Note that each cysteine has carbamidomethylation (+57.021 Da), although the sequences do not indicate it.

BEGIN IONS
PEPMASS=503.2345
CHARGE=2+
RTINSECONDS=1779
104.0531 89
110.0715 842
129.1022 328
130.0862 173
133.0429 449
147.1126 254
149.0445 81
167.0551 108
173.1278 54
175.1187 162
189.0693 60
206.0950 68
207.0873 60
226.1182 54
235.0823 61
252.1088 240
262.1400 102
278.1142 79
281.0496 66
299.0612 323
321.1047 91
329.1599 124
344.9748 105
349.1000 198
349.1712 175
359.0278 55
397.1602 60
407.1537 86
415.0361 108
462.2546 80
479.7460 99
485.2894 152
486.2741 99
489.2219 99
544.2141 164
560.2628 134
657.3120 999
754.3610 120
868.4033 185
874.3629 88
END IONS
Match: HNYEISDK (high, 99%)
Chemical formula: C43H64N12O16
Calculated mass: 1004.4563 Da
Mass error: -1.9 ppm
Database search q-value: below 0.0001
Measured neutral mass: 1004.454 Da
Order not shown by the fragments: Y3-E4
Fragment matches: 110.0715 (imm. H); 129.1022 (y1-18); 130.0862 (y1-17); 147.1126 (y1); 235.0823 (b2-17); 252.1088 (b2); 262.1400 (y2); 278.1142 (int(NY)); 349.1712 (y3); 397.1602 (b3-18); 407.1537 (int(NYE)); 462.2546 (y4); 544.2141 (b4); 754.3610 (y6); 868.4033 (y7)
Probable co-eluting peptide: MGCPAGCPR, 2+, precursor 503.21. Ions: 175.1187 (y1); 189.0693 (b2); 349.1000 (b3); 489.2219 (y4); 560.2628 (y5); 657.3120 (y6); 874.3629 (y8)

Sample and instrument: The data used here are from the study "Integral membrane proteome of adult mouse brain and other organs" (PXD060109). Species: Mus musculus. The protease used was trypsin.